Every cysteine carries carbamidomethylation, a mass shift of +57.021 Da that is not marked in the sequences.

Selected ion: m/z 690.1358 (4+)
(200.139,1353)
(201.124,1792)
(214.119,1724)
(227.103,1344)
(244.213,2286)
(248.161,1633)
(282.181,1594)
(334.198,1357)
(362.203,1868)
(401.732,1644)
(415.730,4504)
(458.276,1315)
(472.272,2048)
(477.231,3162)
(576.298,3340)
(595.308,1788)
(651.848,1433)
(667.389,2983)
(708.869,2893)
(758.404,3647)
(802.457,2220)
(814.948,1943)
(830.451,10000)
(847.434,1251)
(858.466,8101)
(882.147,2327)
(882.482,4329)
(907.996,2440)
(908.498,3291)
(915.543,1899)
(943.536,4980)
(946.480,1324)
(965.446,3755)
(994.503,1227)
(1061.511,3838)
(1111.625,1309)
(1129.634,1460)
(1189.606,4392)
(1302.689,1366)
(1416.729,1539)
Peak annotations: 830.451 [b7], 858.466 [y15²⁺], 943.536 [b8], 415.730 [b7²⁺], 1189.606 [y10], 882.482 [y23³⁺ iso1], 1061.511 [y9], 758.404 [y13²⁺], 576.298 [y5], 908.498 [y16²⁺ iso1], 477.231 [y4], 667.389 [b6], 708.869 [y12²⁺], 907.996 [y16²⁺], 882.147 [y23³⁺], 802.457 [a7], 472.272 [b8²⁺], 814.948 [y14²⁺], 915.543 [a8], 362.203 [y3], 201.124 [SL internal], 595.308 [y10²⁺], 214.119 [VN internal], 248.161 [y2], 1416.729 [y12], 1129.634 [b10], 651.848 [y11²⁺], 1302.689 [y11], 334.198 [b6²⁺], 946.480 [y8], 1111.625 [b10-H2O]
First choice: IATRPQYIVSLVNIKDEQIVDNTK
Reliability: 99%
Modifications: none; Molecular formula: C122H205N33O39; Calculated mass: 2756.5072 Da; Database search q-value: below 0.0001; Organism: Entamoeba histolytica; Neutral mass: 2756.514 Da; Stretches of unproven order: A2-Q6, E17-I19, T23-K24

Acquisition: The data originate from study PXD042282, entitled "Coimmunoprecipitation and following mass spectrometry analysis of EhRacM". The sample was sourced from Entamoeba histolytica HM-1:IMSS. The sample: strain: HM-1:IMSS; material: trophozoites; genotype: HA-EhRacM overexpression; treatment: DSP crosslinking; medium: BIS medium; extract: anti-HA co-immunoprecipitation eluate. Protein digestion was performed with trypsin. The data come from Orbitrap Fusion Lumos.